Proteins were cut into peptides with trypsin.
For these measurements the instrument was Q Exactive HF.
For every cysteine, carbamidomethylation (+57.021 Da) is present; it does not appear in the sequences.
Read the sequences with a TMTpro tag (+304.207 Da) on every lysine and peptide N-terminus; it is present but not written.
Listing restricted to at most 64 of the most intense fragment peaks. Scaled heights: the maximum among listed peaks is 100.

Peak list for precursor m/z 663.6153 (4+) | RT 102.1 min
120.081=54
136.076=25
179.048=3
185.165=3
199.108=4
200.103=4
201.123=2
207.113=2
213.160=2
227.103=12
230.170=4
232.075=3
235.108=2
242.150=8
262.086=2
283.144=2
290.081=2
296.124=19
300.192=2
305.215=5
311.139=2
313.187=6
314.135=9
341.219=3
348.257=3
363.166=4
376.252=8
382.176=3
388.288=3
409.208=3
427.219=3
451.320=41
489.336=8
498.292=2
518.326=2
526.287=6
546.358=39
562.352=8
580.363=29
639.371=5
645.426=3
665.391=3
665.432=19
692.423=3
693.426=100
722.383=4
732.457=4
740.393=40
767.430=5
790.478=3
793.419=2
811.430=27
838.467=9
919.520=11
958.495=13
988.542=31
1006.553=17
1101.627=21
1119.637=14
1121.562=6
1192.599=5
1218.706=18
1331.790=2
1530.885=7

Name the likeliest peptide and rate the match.
ALGFPESLVIQAYFACEK - 0.99

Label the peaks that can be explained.
imm(F) 120.081 | imm(Y) 136.076 | LV-CO internal 185.165 | PE-CO internal 199.108 | QA internal 200.103 | SL internal 201.123 | AY-CO internal 207.113 | LV internal 213.160 | PE internal 227.103 | AC internal 232.075 | AY internal 235.108 | IQ internal 242.150 | CE-CO internal 262.086 | YF-CO internal 283.144 | CE internal 290.081 | PES-H2O internal 296.124 | SLV internal 300.192 | intact tag 305.215 | YF internal 311.139 | IQA internal 313.187 | PES internal 314.135 | VIQ internal 341.219 | a1 348.257 | QAY internal 363.166 | b1 376.252 | AYF internal 382.176 | PESL internal 427.219 | y1 451.320 | b2 489.336 | PESLV internal 526.287 | b3 546.358 | y2-H2O 562.352 | y2 580.363 | PESLVI internal 639.371 | a4 665.432 | b4 693.426 | y3-H2O 722.383 | y3 740.393 | b5 790.478 | y4-H2O 793.419 | y4 811.430 | b6 919.520 | y5 958.495 | b7-H2O 988.542 | b7 1006.553 | b8-H2O 1101.627 | b8 1119.637 | y6 1121.562 | y7 1192.599 | b9 1218.706 | b10 1331.790 | b12 1530.885

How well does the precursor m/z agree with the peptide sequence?
We calculate m/z 663.6154, so the error is -0.2 ppm.

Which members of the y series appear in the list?
y1, y2, y3, y4, y5, y6 and y7.

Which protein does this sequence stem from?
UV excision repair protein RAD23 (Rad23a, A6IY71), residues 329 to 346.